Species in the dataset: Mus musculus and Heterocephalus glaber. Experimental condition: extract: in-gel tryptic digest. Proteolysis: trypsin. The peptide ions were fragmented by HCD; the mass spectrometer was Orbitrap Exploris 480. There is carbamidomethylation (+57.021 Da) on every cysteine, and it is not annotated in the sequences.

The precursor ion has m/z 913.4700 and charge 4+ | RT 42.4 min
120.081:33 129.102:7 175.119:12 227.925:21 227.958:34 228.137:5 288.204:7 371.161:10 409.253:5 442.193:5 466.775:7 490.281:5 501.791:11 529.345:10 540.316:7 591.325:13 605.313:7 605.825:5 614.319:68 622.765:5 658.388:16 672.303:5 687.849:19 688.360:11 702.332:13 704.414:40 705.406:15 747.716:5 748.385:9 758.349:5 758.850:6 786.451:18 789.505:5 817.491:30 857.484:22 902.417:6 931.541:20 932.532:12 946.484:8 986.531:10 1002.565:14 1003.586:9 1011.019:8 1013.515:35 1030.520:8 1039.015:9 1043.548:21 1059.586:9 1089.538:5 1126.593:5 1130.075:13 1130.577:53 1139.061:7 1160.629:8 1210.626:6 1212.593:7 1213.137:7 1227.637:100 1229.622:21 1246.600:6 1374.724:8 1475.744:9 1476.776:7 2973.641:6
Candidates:
#1 RVYATILNAGTNTDGSKEQGVTFPSGEAQEQLIR 0.99
PTMs: none | Formula: C156H252N46O55 | Share of listed intensity explained: 69% | Backbone bonds with an ion: 23 of 33 | Neutral mass: 3649.851 Da | Stretches of unproven order: R1-A4, N12-T13, D14-E18, Q19-G20, Q31-L32
What each peak is:
- b2-NH3²⁺, 120.081
- y1, 175.119
- y2, 288.204
- b7²⁺, 409.253
- int. PSGEA, 442.193
- b4, 490.281
- b9²⁺, 501.791
- y4, 529.345
- b5, 591.325
- y11-H2O²⁺, 605.313
- y11²⁺, 614.319
- y5, 658.388
- y12²⁺, 687.849
- b13²⁺, 688.360
- b6, 704.414
- y6, 786.451
- b7, 817.491
- y7, 857.484
- b8, 931.541
- b18²⁺, 946.484
- y8, 986.531
- b9, 1002.565
- b20-NH3²⁺, 1030.520
- b20²⁺, 1039.015
- y9, 1043.548
- b10, 1059.586
- b22-H2O²⁺, 1130.075
- y10, 1130.577
- b22²⁺, 1139.061
- b11, 1160.629
- y11-NH3, 1210.626
- b23²⁺, 1212.593
- y11, 1227.637
- y12, 1374.724
- y13, 1475.744